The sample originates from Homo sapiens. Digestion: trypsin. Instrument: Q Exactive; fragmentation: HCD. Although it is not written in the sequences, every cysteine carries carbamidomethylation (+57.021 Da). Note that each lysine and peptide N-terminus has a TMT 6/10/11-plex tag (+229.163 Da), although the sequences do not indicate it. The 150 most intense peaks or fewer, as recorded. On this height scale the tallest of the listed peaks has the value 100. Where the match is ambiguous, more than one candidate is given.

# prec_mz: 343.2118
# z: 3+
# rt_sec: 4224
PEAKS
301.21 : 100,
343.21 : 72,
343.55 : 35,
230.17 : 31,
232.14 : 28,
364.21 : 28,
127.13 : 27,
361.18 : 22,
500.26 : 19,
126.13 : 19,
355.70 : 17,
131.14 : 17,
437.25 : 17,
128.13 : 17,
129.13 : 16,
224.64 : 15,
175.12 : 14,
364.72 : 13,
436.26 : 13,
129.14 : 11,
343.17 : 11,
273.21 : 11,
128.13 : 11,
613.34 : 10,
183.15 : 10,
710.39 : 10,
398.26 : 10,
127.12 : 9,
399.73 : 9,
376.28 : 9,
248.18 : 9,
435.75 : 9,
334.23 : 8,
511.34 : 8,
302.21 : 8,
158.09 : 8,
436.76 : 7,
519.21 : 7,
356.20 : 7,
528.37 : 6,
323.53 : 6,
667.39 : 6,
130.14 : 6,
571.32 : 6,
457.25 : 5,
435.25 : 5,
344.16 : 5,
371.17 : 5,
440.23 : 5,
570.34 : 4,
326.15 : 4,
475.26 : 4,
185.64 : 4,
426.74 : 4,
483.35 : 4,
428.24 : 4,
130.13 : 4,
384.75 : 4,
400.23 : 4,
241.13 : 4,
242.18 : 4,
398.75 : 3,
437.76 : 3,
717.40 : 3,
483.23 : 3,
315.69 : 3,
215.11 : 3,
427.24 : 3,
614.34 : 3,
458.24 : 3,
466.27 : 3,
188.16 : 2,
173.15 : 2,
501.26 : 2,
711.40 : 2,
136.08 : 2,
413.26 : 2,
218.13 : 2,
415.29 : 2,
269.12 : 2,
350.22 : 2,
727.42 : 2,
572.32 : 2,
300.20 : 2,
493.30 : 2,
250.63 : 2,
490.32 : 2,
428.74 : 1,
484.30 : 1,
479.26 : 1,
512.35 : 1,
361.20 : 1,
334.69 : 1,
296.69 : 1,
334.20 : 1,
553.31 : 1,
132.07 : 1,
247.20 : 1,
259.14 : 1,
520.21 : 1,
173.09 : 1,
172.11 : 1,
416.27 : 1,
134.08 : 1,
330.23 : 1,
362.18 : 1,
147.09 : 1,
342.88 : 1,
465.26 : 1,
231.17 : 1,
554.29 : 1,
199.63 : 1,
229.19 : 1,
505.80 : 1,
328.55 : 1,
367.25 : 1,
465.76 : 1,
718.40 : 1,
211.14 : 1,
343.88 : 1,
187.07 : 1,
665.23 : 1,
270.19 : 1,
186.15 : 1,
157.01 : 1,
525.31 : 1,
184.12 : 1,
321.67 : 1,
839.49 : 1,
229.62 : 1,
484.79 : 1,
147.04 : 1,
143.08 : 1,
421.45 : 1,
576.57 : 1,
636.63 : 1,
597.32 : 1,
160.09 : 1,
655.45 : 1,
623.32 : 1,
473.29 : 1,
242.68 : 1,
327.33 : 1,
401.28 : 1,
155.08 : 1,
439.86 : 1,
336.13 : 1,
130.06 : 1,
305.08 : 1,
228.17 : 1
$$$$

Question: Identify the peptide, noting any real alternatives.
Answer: APIREGR
Confidence: secure, 99%
Other possibilities: -

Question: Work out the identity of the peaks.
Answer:
- 301.21: b1
- 343.21: prec+++
- 343.55: prec+++ isotope
- 230.17: whole tag
- 232.14: y2
- 364.21: y6++
- 127.13: reporter
- 361.18: y3
- 500.26: y4-NH3
- 126.13: reporter
- 355.70: y6-NH3++
- 131.14: reporter
- 128.13: reporter
- 129.13: reporter
- 175.12: y1
- 364.72: y6++ isotope
- 129.14: reporter
- 343.17: y3-H2O
- 273.21: a1
- 128.13: reporter
- 613.34: y5-NH3
- 183.15: PI-CO internal
- 710.39: y6-NH3
- 398.26: b2
- 127.12: reporter
- 334.23: b4++
- 511.34: b3
- 302.21: b1 isotope
- 158.09: y1-NH3
- 356.20: y6-NH3++ isotope
- 130.14: reporter
- 483.35: a3
- 130.13: reporter
- 398.75: b5++
- 315.69: y5++
- 215.11: y2-NH3
- 614.34: y5-NH3 isotope
- 501.26: y4-NH3 isotope
- 711.40: y6-NH3 isotope
- 727.42: y6
- 250.63: y4-NH3++
- 512.35: b3 isotope
- 553.31: PIREG internal
- 259.14: y4++
- 362.18: y3 isotope
- 231.17: whole tag isotope
- 367.25: PIR internal
- 211.14: PI internal
- 343.88: prec+++ 2nd isotope
- 187.07: EG internal
- 270.19: IR internal

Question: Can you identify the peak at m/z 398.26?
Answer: The ion observed at m/z 398.26 is b2. It represents the first 2 residues (AP), charge 1+.

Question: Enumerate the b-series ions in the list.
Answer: b1, b2, b3, b4 and b5.